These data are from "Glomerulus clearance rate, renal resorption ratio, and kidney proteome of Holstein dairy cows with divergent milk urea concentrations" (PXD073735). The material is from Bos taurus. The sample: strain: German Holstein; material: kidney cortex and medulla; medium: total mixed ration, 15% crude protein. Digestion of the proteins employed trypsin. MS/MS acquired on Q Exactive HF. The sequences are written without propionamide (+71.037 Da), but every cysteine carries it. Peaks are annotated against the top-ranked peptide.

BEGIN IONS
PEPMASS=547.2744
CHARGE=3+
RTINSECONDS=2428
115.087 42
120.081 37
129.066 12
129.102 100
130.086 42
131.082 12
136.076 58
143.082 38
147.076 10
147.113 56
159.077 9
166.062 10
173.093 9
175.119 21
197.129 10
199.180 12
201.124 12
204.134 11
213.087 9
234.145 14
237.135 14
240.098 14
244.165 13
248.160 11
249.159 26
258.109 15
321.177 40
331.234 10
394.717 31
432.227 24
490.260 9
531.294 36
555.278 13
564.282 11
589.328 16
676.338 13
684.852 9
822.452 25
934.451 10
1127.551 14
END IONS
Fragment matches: 147.113 [y(1) +K], 248.160 [y(2) +T], 531.294 [y(4) +PW], 822.452 [y(6) +YK], 1127.551 [y(8) +SW(diox)], 564.282 [y(8)++], 684.852 [y(10)++ +QI], 143.082 [b(2) +AA], 129.102 [y(1)-H2O], 130.086 [y(1)-NH3], 555.278 [y(8)-H2O++], 676.338 [y(10)-NH3++], 115.087 [a(2)], 201.124 [IS internal], 240.098 [EQ-H2O internal], 258.109 [EQ internal], 136.076 [immonium Y]
Proposed peptide: AAEQISW(diox)YKPWTK
How sure: strong, 90%
Could also be: none
Precursor mass error: -1.7 ppm; Bonds covered: 7 of 12; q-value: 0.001; From protein: Acyl-CoA synthetase short-chain family member 3, mitochondrial (ACSS3, A7MB45); Observed mass: 1638.801 Da